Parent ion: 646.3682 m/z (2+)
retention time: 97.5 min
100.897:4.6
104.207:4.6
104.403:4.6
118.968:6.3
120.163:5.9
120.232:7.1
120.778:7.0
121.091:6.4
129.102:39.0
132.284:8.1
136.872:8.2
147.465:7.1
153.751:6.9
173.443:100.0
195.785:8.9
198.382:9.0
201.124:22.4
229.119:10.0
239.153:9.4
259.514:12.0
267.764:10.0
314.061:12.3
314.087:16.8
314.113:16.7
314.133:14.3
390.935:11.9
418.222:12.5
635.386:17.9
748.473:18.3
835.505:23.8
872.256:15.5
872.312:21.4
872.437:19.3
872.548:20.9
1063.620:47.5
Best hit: VEDLSLIFTRV
Estimated confidence: highly likely, 90%
Elemental formula: C59H98N14O18
Monoisotopic mass: 1290.7184 Da
Mass error: +2.7 ppm
Explained intensity: 25%
Backbone bonds with an ion: 4 of 10
Organism: Homo sapiens
Precursor neutral mass: 1290.722 Da
Fragment ions:
100.897:4.6 = n/a
104.207:4.6 = n/a
104.403:4.6 = n/a
118.968:6.3 = n/a
120.163:5.9 = n/a
120.232:7.1 = n/a
120.778:7.0 = n/a
121.091:6.4 = n/a
129.102:39.0 = n/a
132.284:8.1 = n/a
136.872:8.2 = n/a
147.465:7.1 = n/a
153.751:6.9 = n/a
173.443:100.0 = n/a
195.785:8.9 = n/a
198.382:9.0 = n/a
201.124:22.4 = a2+
229.119:10.0 = b2+
239.153:9.4 = n/a
259.514:12.0 = n/a
267.764:10.0 = n/a
314.061:12.3 = n/a
314.087:16.8 = n/a
314.113:16.7 = n/a
314.133:14.3 = n/a
390.935:11.9 = n/a
418.222:12.5 = n/a
635.386:17.9 = y5+
748.473:18.3 = y6+
835.505:23.8 = y7+
872.256:15.5 = n/a
872.312:21.4 = n/a
872.437:19.3 = n/a
872.548:20.9 = n/a
1063.620:47.5 = y9+

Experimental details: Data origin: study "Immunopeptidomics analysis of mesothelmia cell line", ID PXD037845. Species of origin: Homo sapiens. Keep in mind that nobody digested this sample with a protease before measuring it. MS used: Orbitrap Fusion.